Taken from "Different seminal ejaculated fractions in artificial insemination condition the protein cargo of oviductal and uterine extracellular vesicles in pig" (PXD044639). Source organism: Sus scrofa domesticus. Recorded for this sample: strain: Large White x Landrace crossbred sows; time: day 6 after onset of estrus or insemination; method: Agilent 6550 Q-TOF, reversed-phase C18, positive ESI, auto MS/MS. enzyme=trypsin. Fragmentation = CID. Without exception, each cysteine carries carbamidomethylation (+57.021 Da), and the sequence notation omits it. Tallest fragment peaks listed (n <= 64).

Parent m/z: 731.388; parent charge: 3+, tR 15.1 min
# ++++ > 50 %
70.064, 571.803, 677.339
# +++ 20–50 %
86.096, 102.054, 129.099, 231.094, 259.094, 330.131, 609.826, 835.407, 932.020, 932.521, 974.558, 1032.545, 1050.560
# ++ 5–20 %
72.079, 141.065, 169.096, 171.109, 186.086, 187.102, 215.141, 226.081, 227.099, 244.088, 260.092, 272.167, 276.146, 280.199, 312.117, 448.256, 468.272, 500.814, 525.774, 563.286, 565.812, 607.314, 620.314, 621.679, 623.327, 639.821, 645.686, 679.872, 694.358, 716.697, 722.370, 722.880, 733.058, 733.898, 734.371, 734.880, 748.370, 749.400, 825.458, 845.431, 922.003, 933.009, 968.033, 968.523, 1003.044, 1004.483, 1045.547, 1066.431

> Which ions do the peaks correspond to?
mz,ion
272.167,y2
563.286,y4
620.314,y5
677.339,y6
748.370,y7
835.407,y8
1045.547,y10
571.803,y11(2+)
607.314,y12(2+)
932.020,y18(2+)
621.679,y18(3+)
259.094,b2
330.131,b3
1050.560,b10
525.774,b10(2+)
722.880,b14(2+)
312.117,b3-H2O
1032.545,b10-H2O
749.400,b15-H2O(2+)
102.054,a1
231.094,a2
169.096,int AP
186.086,int AGG
70.064,immonium P
72.079,immonium V
86.096,immonium L/I
932.521,y18(2+) 13C

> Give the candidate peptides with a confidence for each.
EEAPSLRPVAPPISAGGYQPR [99%]